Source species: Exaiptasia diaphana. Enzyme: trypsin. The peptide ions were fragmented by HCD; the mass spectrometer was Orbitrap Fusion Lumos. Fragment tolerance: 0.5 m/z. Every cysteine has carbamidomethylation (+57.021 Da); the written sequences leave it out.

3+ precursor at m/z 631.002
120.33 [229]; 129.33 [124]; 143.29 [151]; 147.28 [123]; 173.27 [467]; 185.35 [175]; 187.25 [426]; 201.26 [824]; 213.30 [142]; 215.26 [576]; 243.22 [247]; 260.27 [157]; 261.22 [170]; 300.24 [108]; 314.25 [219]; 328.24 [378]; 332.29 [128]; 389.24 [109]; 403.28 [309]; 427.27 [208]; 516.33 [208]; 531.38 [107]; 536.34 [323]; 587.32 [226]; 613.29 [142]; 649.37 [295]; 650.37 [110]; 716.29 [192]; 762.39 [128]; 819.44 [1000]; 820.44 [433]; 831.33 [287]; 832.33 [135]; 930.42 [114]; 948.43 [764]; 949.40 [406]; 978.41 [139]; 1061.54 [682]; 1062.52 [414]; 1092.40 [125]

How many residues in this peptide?
The peptide is 18 residues long.

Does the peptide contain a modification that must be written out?
No reportable modification.

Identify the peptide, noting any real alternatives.
DVLVLTSANFDEAIAANK (99%)

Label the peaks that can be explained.
187.25 a2+
215.26 b2+
243.22 y2-H2O+
261.22 y2+
300.24 a3+
314.25 y3-H2O+
328.24 b3+
332.29 y3+
403.28 y4+
427.27 b4+
516.33 y5+
587.32 y6+
716.29 y7+
831.33 y8+
832.33 y8+ M+1
978.41 y9+
1092.40 y10+